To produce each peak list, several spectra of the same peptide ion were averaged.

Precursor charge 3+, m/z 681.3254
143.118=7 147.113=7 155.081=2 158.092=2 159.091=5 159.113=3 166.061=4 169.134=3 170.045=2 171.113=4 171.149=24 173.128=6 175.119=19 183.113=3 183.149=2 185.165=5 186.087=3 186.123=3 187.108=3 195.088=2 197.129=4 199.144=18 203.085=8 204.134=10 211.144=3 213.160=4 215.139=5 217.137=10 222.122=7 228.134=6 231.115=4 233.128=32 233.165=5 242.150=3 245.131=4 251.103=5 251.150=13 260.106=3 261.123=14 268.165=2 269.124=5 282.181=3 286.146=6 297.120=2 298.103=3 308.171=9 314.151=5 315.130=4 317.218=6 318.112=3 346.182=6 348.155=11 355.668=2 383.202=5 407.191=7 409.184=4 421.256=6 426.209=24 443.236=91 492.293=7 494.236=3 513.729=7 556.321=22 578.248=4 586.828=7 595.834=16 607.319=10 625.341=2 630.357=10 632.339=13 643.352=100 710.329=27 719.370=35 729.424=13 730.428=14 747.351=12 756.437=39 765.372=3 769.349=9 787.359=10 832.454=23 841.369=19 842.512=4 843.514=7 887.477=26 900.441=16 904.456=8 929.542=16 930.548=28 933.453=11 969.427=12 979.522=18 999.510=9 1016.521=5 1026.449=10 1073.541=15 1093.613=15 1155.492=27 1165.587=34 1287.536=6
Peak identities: [(643.352, "y6"), (443.236, "y4"), (756.437, "y7"), (1155.492, "b11"), (710.329, "b7"), (887.477, "y8"), (426.209, "y4-17"), (556.321, "y5"), (841.369, "b8"), (175.119, "y1"), (1073.541, "y10"), (251.150, "b2"), (969.427, "b9"), (217.137, "MI-28 internal"), (607.319, "b6"), (1026.449, "b10"), (308.171, "b3"), (143.118, "GL-28 internal"), (513.729, "b10^2+"), (222.122, "y4^2+"), (492.293, "b5"), (346.182, "y3"), (421.256, "b4"), (269.124, "PGN internal"), (1016.521, "y9"), (171.113, "GL internal"), (578.248, "b11^2+"), (245.131, "MI internal"), (315.130, "QGE internal"), (242.150, "GLA internal"), (211.144, "LP internal"), (260.106, "MQ internal"), (318.112, "GEM internal"), (186.087, "QG internal"), (297.120, "QGE-18 internal"), (268.165, "LPG internal"), (155.081, "PG internal"), (158.092, "y1-17"), (183.149, "LP-28 internal"), (625.341, "y6-18"), (195.088, "HG internal"), (355.668, "b7^2+")]
Proposed peptide: IHGLADCMQGEMISLPGNR (0.99)
Chemical formula: C84H140N26O27S3
Calculated monoisotopic mass: 2040.9543 Da
Intensity explained: 50%
Protein's organism: Escherichia coli
Order not shown by the fragments: I1-H2, G17-N18

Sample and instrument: This one is from Escherichia coli. How were the ions fragmented? By HCD.